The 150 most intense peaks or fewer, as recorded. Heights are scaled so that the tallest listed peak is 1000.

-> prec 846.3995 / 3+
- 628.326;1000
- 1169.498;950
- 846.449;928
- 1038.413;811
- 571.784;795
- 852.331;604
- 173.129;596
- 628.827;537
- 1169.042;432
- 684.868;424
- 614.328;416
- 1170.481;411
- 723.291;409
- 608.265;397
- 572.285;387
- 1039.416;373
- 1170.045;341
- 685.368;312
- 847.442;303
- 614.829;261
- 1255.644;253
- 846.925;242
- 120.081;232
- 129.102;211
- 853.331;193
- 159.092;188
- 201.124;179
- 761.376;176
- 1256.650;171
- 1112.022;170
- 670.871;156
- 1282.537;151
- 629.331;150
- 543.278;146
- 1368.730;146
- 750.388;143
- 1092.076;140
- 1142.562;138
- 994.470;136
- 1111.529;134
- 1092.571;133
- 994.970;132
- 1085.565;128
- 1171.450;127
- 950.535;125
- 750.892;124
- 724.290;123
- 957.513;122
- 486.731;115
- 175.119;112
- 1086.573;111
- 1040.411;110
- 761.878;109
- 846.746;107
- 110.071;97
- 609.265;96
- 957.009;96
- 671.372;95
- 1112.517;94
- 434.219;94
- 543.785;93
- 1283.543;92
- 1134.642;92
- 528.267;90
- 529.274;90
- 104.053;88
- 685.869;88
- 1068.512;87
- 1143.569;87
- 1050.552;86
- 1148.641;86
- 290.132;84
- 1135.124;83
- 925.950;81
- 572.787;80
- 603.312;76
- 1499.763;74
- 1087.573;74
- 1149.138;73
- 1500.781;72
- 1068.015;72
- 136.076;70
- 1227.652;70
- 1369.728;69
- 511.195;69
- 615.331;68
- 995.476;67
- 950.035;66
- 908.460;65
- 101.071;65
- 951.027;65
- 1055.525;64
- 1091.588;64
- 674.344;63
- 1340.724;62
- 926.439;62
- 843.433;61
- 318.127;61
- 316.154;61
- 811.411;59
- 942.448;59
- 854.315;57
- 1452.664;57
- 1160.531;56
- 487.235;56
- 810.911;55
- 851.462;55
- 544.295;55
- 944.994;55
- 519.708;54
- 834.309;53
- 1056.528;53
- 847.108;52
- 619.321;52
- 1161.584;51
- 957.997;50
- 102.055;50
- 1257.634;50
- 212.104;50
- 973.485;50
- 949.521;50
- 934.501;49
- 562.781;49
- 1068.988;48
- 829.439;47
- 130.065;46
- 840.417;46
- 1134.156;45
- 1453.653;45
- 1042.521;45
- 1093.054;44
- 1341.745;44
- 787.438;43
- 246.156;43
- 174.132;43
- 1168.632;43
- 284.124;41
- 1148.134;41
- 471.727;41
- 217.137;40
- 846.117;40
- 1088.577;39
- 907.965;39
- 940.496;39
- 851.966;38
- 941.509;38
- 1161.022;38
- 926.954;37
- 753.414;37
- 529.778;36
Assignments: b11++ 628.33; y8 1038.41; b10++ 571.78; y7 852.33; a2 173.13; b11++ isotope 628.83; y19++ 1169.04; b12++ 684.87; y6 723.29; y5 608.27; b10++ isotope 572.29; y8 isotope 1039.42; b12++ isotope 685.37; b11 1255.64; imm(F) 120.08; y7 isotope 853.33; imm(W) 159.09; b2 201.12; b11 isotope 1256.65; y18++ isotope 1112.02; y10 1282.54; b11++ 2nd isotope 629.33; b9++ 543.28; b12 1368.73; b13++ 750.39; b10 1142.56; y16++ 994.47; y18++ 1111.53; y16++ isotope 994.97; b13++ isotope 750.89; y6 isotope 724.29; b8++ 486.73; y1 175.12; y8 2nd isotope 1040.41; imm(H) 110.07; y5 isotope 609.27; y18++ 2nd isotope 1112.52; y4 434.22; y10 isotope 1283.54; int SFHR 528.27; imm(M) 104.05; b12++ 2nd isotope 685.87; y17++ isotope 1068.51; b10 isotope 1143.57; int MW-CO 290.13; y15++ 925.95; b10++ 2nd isotope 572.79; b13 1499.76; y17++ 1068.02; a11 1227.65; b12 isotope 1369.73; y8-NH3++ 511.20; y16++ 2nd isotope 995.48; b14++ 843.43; int MW 318.13; b3 316.15; y19-NH3++ 1160.53; b8++ isotope 487.24; int LIMW 544.30; y8++ 519.71; b11-H2O++ 619.32; imm(E) 102.06; b10-H2O++ 562.78; y2 246.16; a2 isotope 174.13; y19-NH3++ isotope 1161.02
First choice: TVDSFHRELGLIMWEDC[Propionamide]GMAR (fairly confident)
Mods: propionamide on C17 | Calculated monoisotopic mass: 2536.1661 Da | Mass error: +4.2 ppm | Bond coverage: 17 of 20 | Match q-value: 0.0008 | Protein: succinate dehydrogenase (Amuc_0985, B2UQS9) | Organism: Akkermansia muciniphila | Measured neutral mass: 2536.177 Da | Residues whose order the peaks leave open: T1-V2, R7-E8, G18-M19

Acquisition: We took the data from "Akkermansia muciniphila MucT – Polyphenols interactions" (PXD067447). The material is from Akkermansia muciniphila ATCC BAA-835. Conditions of this sample: strain: MucT (ATCC BAA-835); material: cells; medium: basal medium; treatment: vehicle control; time: 21 h. Proteins were proteolysed with trypsin. The spectra come from Orbitrap Exploris 480, and fragmentation was by HCD.